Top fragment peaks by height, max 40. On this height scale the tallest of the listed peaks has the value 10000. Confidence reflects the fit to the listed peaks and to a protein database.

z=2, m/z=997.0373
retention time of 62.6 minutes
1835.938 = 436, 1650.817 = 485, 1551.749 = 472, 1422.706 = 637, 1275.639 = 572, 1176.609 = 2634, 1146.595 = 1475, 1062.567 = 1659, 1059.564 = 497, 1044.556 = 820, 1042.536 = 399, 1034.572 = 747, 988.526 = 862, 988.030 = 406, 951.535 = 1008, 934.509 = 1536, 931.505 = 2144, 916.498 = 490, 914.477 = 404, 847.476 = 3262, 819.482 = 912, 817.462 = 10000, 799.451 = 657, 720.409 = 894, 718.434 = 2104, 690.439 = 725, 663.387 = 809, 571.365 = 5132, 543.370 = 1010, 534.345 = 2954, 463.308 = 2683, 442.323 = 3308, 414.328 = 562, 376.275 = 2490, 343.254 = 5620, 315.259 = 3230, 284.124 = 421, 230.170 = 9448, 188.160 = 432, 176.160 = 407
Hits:
1. (+229.16)-IVEFESQNPGEASK(+229.16) (prob. 0.99)
Modified residues: a TMT 6/10/11-plex tag on the N-terminus and a TMT 6/10/11-plex tag on K14 | Theoretical neutral mass: 1992.0570 Da | Precursor error: +1.5 ppm | Backbone bonds with an ion: 13 of 13
Fragment ions: tag ion (230.170); int(PGE) (284.124); a_1 (315.259); b_1 (343.254); y_1 (376.275); a_2 (414.328); b_2 (442.323); y_2 (463.308); y_3 (534.345); a_3 (543.370); b_3 (571.365); y_4 (663.387); a_4 (690.439); b_4 (718.434); y_5 (720.409); y_6-H2O (799.451); y_6 (817.462); a_5 (819.482); b_5 (847.476); y_7-NH3 (914.477); b_6-H2O (916.498); y_7 (931.505); b_6 (934.509); precursor-H2O++ (988.030); precursor-NH3++ (988.526); a_7 (1034.572); y_8-NH3 (1042.536); b_7-H2O (1044.556); y_8 (1059.564); b_7 (1062.567); y_9 (1146.595); b_8 (1176.609); y_10 (1275.639); y_11 (1422.706); y_12 (1551.749); y_13 (1650.817)

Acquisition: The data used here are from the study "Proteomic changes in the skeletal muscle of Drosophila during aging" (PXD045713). Sample organism: Drosophila melanogaster. Recorded for this sample: run type: fraction series; strain: w1118; material: thorax (skeletal muscle), male; mixed conditions: age 1 week and 8 weeks; fraction: 14. The digesting enzyme was trypsin. The measurements used Orbitrap Fusion as the mass spectrometer and HCD for fragmentation.